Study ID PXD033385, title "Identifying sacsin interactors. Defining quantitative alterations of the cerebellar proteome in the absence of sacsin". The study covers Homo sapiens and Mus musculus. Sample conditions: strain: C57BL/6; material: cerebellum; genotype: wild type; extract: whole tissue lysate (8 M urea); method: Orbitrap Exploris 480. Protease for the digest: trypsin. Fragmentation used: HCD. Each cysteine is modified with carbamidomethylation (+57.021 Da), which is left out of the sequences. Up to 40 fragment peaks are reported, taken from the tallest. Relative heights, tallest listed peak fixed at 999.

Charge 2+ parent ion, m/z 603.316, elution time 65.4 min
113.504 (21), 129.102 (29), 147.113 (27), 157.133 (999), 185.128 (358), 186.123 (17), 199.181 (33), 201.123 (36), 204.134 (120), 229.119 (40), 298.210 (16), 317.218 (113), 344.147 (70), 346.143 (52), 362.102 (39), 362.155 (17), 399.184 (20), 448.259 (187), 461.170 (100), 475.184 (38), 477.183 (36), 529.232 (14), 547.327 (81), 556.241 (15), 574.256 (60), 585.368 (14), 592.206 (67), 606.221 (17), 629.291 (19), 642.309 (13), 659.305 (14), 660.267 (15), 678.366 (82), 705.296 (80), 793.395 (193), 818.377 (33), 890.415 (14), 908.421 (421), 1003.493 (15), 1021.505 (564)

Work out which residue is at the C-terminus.
K = lysine.

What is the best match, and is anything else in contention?
1) AILDDMVMLGK (secure, 99%)

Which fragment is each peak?
  129.102 y1-H2O
  147.113 y1
  157.133 a2
  185.128 b2
  186.123 y2-H2O
  201.123 int(LD-CO)
  204.134 y2
  229.119 int(LD)
  298.210 b3
  317.218 y3
  344.147 int(LDD)
  346.143 int(DMV)
  362.102 int(DDM)
  362.155 int(MVM)
  448.259 y4
  461.170 int(DDMV)
  475.184 int(LDDM)
  477.183 int(DMVM)
  547.327 y5
  659.305 b6
  678.366 y6
  793.395 y7
  890.415 y8-H2O
  908.421 y8
  1003.493 y9-H2O
  1021.505 y9

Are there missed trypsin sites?
Zero.